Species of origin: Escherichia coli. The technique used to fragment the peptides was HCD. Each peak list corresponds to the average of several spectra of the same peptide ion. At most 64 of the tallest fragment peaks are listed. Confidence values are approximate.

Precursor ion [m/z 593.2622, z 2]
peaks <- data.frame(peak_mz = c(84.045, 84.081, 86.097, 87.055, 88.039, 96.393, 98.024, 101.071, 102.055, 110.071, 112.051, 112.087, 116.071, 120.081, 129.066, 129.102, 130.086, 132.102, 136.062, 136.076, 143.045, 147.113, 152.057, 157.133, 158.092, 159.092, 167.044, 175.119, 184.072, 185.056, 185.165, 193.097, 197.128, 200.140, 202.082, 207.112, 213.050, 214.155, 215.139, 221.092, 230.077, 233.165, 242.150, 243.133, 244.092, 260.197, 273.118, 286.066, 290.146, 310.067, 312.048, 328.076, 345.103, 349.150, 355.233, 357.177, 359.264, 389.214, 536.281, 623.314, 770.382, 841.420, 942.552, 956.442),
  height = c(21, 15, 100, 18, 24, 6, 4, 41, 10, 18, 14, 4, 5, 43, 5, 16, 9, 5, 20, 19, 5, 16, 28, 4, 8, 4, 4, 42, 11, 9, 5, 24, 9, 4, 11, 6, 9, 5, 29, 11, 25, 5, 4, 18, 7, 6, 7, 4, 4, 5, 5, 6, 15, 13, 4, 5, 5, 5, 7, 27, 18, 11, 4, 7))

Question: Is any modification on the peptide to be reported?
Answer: No.

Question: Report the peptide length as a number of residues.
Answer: Residues: 10.

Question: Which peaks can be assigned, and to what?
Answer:
- 175.119: y(1) +R
- 290.146: y(2) +D
- 389.214: y(3) +V
- 536.281: y(4) +F
- 623.314: y(5) +S
- 770.382: y(6) +F
- 841.420: y(7) +A
- 956.442: y(8) +D
- 230.077: b(2) +ND
- 345.103: b(3) +D
- 158.092: y(1)-17
- 273.118: y(2)-17
- 213.050: b(2)-17
- 328.076: b(3)-17
- 87.055: a(1)
- 202.082: a(2)
- 88.039: D immonium
- 112.087: R-17 immonium
- 120.081: F immonium

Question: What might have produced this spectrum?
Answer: NDDAFSFVDR
Match confidence: 99%

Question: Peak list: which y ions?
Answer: y1, y2, y3, y4, y5, y6, y7 and y8.